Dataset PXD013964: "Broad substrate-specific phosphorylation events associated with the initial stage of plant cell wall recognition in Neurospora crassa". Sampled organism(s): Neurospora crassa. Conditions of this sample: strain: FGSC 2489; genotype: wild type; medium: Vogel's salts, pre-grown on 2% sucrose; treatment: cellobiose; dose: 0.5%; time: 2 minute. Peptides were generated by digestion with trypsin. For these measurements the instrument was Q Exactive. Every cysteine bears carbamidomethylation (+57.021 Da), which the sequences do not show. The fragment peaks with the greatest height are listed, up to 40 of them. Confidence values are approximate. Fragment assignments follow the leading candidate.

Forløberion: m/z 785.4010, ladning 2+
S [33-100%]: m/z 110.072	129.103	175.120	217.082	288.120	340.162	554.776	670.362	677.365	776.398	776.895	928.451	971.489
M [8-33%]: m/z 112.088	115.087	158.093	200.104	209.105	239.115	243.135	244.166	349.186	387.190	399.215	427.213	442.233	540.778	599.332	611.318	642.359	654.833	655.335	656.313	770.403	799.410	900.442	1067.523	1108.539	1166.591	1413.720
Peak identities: y1 +R 175.120 | y3 +SS 349.186 | y5 +HL 599.332 | y6 +A 670.362 | y7 +E 799.410 | y8 +E 928.451 | y12++ 677.365 | b2 +SE 217.082 | b3 +A 288.120 | b4 +V 387.190 | b6 +VR 642.359 | b8 +EE 900.442 | b9 +A 971.489 | b10 +H 1108.539 | b10++ 554.776 | b11++ +L 611.318 | b12++ +S 654.833 | y1-NH3 158.093 | y9-NH3 1067.523 | y10-NH3 1166.591 | precursor-H2O++ 776.398 | precursor-NH3++ 776.895 | int AH 209.105 | imm(H) 110.072 | imm(R-NH3) 112.088 | b12++ isotope 655.335
Rank 1: SEAVVREEAHLSSR (0.99)
Modified residues: none | Chemical formula: C64H108N22O24 | Monoisotopic mass: 1568.7907 Da | Bond coverage: 11 of 13 | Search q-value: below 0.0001 | Protein: Large ribosomal subunit protein uL22 (rpl-17, Q9HE25) | Organism: Neurospora crassa | Measured neutral mass: 1568.787 Da | Residues the ladder does not order: S1-E2, V5-R6